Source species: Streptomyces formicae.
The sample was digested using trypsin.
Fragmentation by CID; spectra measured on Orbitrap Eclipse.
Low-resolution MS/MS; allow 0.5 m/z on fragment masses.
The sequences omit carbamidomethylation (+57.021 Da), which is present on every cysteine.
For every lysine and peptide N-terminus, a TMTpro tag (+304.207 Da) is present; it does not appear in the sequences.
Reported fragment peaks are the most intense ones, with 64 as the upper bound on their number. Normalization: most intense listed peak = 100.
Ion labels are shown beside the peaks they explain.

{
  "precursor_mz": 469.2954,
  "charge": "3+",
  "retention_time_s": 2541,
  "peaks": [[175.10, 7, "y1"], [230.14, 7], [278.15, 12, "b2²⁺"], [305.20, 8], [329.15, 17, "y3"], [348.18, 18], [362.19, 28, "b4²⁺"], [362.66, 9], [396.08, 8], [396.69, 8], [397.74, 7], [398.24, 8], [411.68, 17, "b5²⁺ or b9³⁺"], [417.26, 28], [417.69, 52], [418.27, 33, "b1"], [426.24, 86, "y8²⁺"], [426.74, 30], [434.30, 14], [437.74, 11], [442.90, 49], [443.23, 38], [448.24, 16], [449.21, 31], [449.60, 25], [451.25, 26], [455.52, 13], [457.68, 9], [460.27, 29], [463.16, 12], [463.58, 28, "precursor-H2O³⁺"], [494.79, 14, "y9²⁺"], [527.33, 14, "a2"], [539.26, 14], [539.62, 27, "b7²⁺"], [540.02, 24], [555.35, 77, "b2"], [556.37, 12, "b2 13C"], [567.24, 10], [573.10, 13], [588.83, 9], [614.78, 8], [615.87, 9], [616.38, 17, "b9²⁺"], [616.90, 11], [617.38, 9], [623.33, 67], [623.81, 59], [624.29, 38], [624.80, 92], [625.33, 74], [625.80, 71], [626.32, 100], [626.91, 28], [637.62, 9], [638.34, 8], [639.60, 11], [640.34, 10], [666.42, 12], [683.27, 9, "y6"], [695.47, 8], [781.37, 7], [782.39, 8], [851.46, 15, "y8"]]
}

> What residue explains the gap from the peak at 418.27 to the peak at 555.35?
The interval measures 137.08 and matches histidine (H), residue mass 137.06.

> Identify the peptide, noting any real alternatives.
LHPAVVRPGR [0.99]